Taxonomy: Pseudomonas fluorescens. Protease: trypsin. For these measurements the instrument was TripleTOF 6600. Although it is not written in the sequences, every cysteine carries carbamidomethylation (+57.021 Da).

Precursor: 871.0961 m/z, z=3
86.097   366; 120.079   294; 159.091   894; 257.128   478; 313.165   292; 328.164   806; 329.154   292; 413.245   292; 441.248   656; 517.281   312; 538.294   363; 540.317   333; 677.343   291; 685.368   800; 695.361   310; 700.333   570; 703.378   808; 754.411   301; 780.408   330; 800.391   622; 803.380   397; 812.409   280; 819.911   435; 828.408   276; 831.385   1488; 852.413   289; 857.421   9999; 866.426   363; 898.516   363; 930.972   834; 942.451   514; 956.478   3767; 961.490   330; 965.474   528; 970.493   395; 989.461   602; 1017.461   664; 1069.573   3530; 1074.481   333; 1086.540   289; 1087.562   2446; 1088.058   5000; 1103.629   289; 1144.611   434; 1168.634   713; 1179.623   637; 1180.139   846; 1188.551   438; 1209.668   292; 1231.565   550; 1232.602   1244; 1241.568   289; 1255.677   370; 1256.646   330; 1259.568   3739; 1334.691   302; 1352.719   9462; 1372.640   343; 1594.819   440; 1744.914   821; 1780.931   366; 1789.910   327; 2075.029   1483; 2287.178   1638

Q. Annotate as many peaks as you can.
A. y(4) at 538.294, y(5) +F at 685.368, y(6) +D at 800.391, y(7) +G at 857.421, y(8) +V at 956.478, y(9) +L at 1069.573, y(10) +V at 1168.634, y(11) +S at 1255.677, y(12) +P at 1352.719, y(15) +GNA at 1594.819, y(16) +W at 1780.931, b(7) at 700.333, b(8) +M at 831.385, b(9) +W at 1017.461, b(10) +G at 1074.481, b(12) +NA at 1259.568, b(16)^2 at 828.408, y(12)-18 at 1334.691, y(13)-18^2 at 703.378, b(12)-18 at 1241.568, a(8) at 803.380, a(9) at 989.461, a(12) at 1231.565, Imm-L/I at 86.097, Imm-F at 120.079, Imm-W at 159.091

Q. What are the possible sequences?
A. GRETANAMWGNAPSVLVGDFLYSR
Assignment confidence: firm

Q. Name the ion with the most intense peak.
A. Assignment for m/z 857.421: y(7), i.e. the last 7 residues (GDFLYSR), charge 1+.

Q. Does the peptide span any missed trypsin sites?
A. Missed cleavages: 1; C-terminal to R2.